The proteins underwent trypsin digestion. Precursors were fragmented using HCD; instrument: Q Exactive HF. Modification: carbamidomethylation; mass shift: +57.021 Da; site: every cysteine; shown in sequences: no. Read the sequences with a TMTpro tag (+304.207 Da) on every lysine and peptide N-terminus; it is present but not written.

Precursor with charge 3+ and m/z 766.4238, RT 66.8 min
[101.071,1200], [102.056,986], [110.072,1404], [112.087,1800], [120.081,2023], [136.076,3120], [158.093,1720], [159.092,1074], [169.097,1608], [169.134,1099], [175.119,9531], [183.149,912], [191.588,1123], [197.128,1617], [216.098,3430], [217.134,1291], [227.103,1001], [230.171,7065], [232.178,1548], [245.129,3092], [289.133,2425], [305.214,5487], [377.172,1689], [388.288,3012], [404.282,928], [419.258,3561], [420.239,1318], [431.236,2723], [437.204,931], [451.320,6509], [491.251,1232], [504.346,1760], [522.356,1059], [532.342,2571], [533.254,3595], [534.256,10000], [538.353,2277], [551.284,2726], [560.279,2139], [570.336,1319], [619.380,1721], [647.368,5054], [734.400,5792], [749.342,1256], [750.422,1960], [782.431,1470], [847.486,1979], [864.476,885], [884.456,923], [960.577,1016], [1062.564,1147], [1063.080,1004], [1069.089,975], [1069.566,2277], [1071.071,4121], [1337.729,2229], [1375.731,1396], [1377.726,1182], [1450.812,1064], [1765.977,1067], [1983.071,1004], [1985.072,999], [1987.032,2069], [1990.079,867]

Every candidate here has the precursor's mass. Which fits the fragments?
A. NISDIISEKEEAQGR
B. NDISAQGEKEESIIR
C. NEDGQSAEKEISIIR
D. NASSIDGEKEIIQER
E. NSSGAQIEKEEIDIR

The answer is NISDIISEKEEAQGR, option A. Tally of matched b and y ions: 10 for A, 5 for B, 2 for C, 2 for D and 2 for E.

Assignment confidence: near certain
Matched peaks:
101.071,immonium Q
102.056,immonium E
112.087,immonium R-NH3
158.093,y1-NH3
175.119,y1
305.214,intact tag
419.258,b1
431.236,y4
504.346,a2
532.342,b2
560.279,y5
619.380,b3
734.400,b4
782.431,y11^2
847.486,b5
960.577,b6